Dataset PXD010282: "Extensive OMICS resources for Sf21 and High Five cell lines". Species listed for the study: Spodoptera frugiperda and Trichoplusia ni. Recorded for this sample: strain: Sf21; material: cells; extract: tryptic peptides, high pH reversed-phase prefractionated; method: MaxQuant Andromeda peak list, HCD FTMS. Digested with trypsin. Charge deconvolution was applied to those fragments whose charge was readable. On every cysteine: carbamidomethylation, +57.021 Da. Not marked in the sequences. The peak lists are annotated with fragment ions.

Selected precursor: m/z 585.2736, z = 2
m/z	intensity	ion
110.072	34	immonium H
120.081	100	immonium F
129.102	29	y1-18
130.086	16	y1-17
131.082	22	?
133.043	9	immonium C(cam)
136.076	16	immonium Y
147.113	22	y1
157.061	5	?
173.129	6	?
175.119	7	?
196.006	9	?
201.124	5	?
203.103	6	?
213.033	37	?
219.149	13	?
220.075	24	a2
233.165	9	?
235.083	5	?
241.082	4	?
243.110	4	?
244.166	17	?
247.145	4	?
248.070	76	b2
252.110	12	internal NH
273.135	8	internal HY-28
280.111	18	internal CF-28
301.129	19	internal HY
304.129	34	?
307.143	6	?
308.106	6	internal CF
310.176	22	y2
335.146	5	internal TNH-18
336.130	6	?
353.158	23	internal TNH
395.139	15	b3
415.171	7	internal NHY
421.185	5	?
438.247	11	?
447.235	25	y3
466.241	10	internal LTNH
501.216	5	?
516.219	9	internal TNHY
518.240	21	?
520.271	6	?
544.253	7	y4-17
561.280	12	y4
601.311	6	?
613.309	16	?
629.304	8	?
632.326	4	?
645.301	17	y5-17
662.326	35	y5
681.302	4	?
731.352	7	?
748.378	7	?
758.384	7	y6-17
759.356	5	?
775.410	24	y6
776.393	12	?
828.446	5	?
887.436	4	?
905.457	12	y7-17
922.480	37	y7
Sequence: SCFLTNHYK
Certainty: firm
Modified residues: only the fixed ones
Elemental formula: C52H76N14O15S
Error: -0.8 ppm
Measured neutral mass: 1168.533 Da
Order not fixed by the main ion series: S1-C2